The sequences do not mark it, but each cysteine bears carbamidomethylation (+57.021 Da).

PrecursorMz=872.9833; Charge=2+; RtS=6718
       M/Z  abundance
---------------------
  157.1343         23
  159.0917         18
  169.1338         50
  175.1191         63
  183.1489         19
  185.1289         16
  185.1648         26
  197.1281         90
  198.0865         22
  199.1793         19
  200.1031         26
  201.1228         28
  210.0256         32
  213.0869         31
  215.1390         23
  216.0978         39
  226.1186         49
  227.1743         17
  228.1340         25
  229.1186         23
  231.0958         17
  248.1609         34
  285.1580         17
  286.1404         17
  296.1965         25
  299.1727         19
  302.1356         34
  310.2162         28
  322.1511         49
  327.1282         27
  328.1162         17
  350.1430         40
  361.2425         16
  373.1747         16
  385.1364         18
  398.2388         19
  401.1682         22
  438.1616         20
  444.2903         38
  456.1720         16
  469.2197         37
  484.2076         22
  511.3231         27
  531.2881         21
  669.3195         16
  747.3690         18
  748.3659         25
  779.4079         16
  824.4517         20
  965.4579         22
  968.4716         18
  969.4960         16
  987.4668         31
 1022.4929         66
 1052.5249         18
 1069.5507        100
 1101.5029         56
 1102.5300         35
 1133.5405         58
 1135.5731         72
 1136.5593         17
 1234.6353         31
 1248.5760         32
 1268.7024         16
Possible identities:
- VLAGGLVIGGEYGDGVLR	0.90
Calculated mass: 1743.9519 Da; Error: +0.1 ppm; Bond coverage: 8 of 17; Organism: Cupriavidus metallidurans; Precursor neutral mass: 1743.952 Da; Residues whose order the peaks leave open: V1-G5, G10-E11, Y12-D14, G15-L17
Fragment ions:
  1135.5731 y11
  1022.4929 y10
  175.1191 y1
  444.2903 y4
  1234.6353 y12
  511.3231 b6
  185.1648 a2
  965.4579 y9
  398.2388 b5
  779.4079 y7

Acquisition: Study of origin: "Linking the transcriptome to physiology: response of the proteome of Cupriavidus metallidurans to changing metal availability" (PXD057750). The biological material was derived from Cupriavidus metallidurans CH34. Conditions of this sample: medium: Tris-buffered mineral salt medium with sodium gluconate. Peptides were generated by digestion with trypsin. Measured on Orbitrap Exploris 480 (HCD).